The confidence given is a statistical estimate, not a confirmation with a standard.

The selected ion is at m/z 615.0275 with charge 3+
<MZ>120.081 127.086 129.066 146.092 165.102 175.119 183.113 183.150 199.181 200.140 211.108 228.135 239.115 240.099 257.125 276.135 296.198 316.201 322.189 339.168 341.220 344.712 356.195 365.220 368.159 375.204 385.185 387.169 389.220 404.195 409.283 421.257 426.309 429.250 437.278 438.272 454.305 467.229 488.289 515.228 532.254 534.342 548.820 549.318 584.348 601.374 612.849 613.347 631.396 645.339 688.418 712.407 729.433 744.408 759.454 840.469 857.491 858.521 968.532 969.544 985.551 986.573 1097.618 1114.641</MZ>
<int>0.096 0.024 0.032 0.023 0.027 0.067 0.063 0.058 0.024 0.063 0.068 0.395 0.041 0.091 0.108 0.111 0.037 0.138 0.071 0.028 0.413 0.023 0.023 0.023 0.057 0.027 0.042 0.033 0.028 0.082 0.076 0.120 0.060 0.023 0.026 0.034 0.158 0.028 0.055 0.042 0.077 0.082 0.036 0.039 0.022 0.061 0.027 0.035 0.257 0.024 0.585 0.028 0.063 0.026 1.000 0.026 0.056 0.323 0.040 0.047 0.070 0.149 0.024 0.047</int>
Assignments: 120.081 (Imm-F), 129.066 (internal-AG), 175.119 (y1), 200.140 (a2), 211.108 (b2-NH3), 228.135 (b2), 257.125 (internal-QQ), 276.135 (internal-FQ), 316.201 (y5^2+), 322.189 (y2), 341.220 (b3), 344.712 (y6^2+), 356.195 (internal-QQV), 385.185 (internal-QQQ), 389.220 (internal-IFQ), 404.195 (internal-FQQ), 421.257 (y3), 426.309 (a4), 437.278 (b4-NH3), 454.305 (b4), 488.289 (internal-NLIF), 532.254 (internal-FQQQ), 534.342 (y4), 584.348 (b5-NH3), 601.374 (b5), 631.396 (y5), 688.418 (y6), 712.407 (b6-NH3), 729.433 (b6), 759.454 (y7), 840.469 (b7-NH3), 857.491 (b7), 858.521 (y8), 968.532 (b8-NH3), 969.544 (b8-NH3 13C), 985.551 (b8), 986.573 (y9), 1097.618 (y10-NH3), 1114.641 (y10)
Possible sequences:
1. LNLIFQQQVAGPIVFR, 99%
Precursor mass error: +4.9 ppm; Share of listed intensity explained: 84%; Backbone bonds with an ion: 14 of 15; Protein match: Protein TRIGALACTOSYLDIACYLGLYCEROL 4, chloroplastic (KIW84_046252, A0A9D5AVA2)

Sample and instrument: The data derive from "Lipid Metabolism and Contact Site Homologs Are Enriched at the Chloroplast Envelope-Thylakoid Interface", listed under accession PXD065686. Organism: Lathyrus oleraceus. Sample details: material: chloroplast membrane fraction; extract: sucrose gradient membrane fraction, in-gel tryptic digest. Enzyme used for proteolysis: trypsin. The spectra were recorded on Orbitrap Eclipse.